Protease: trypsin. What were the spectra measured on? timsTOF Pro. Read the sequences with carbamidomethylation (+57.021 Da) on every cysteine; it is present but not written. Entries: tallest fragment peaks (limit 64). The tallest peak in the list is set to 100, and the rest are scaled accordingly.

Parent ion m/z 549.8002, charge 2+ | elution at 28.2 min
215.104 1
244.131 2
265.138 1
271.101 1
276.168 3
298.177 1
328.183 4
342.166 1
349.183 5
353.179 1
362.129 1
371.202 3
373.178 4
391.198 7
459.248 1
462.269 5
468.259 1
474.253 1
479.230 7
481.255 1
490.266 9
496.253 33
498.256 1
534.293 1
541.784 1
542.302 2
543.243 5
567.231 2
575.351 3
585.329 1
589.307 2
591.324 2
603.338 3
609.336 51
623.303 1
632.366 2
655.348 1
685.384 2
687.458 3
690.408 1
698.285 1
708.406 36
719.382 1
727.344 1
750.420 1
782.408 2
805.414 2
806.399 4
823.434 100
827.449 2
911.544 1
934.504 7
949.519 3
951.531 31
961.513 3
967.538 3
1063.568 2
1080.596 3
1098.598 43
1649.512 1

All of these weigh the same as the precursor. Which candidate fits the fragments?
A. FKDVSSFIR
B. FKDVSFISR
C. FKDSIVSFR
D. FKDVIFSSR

D, which is FKDVIFSSR.

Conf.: 99%
Peak labels:
internal DV 215.104
internal KD 244.131
b2+ 276.168
y3+ 349.183
b3+ 391.198
a4+ 462.269
y4-NH3+ 479.230
b4+ 490.266
y4+ 496.253
y5-H2O+ 591.324
y5+ 609.336
y6+ 708.406
b6+ 750.420
y7-H2O+ 805.414
y7-NH3+ 806.399
y7+ 823.434
y8-NH3+ 934.504
y8+ 951.531
p+ 1098.598